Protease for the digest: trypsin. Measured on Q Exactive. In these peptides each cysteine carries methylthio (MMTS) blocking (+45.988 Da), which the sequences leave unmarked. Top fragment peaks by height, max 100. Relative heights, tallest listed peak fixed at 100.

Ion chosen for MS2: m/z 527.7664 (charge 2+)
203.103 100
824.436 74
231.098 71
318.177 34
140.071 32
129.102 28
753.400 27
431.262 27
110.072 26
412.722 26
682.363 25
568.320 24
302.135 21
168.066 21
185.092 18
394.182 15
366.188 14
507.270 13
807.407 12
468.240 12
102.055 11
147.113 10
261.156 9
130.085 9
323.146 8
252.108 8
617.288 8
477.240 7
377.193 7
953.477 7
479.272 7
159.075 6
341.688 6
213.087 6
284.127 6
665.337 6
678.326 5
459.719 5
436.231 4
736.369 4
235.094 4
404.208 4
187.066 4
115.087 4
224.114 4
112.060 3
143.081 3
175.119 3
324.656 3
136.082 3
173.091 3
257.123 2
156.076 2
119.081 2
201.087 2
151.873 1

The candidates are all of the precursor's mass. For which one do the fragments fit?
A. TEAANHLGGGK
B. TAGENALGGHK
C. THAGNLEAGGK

A fits best. Totals of matched b and y ions: 14 for A, 4 for B and 4 for C.

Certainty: 99%
Annotated peaks:
203.103: a2
824.436: y9
231.098: b2
318.177: y4
129.102: y1-H2O
753.400: y8
431.262: y5
110.072: H immonium
412.722: y9²⁺
682.363: y7
568.320: y6
302.135: b3
394.182: internal AANH
807.407: y9-NH3
468.240: y10-H2O²⁺
102.055: E immonium
147.113: y1
261.156: y3
130.085: y1-NH3
323.146: internal ANH
252.108: internal NH
477.240: y10²⁺
953.477: y10
341.688: y7²⁺
213.087: b2-H2O
284.127: b3-H2O
665.337: y7-NH3
436.231: internal ANHL
736.369: y8-NH3
404.208: y9-NH3²⁺
115.087: internal AA-CO
224.114: internal NH-CO
143.081: internal AA
173.091: internal EA-CO
257.123: internal AAN
201.087: internal EA